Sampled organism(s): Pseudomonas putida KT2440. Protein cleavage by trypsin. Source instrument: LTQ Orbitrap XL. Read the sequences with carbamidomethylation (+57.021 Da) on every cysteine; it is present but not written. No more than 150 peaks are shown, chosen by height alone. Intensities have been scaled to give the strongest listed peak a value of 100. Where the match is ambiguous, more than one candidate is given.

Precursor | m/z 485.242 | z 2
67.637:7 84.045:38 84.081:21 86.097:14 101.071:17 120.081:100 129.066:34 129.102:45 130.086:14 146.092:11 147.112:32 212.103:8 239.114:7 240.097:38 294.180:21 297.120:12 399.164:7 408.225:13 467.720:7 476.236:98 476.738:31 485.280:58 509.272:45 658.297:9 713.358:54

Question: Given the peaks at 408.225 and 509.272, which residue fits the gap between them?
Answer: The match is threonine (T): gap 101.047, residue mass 101.048.

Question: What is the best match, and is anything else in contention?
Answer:
1. QQGFTNFK (prob. 99%)

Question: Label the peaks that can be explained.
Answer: 84.045 = immonium Q-NH3, 84.081 = immonium K-NH3, 101.071 = a1+, 120.081 = immonium F, 129.102 = y1-H2O+, 130.086 = y1-NH3+, 147.112 = y1+, 239.114 = b2-H2O+, 240.097 = b2-NH3+, 294.180 = y2+, 297.120 = b3-NH3+, 408.225 = y3+, 476.236 = parent-H2O++, 476.738 = parent-H2O++ 13C, 509.272 = y4+, 658.297 = b6-H2O+, 713.358 = y6+

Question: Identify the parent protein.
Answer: Tol-Pal system protein TolB (tolB, P0A173), residues 352 to 359.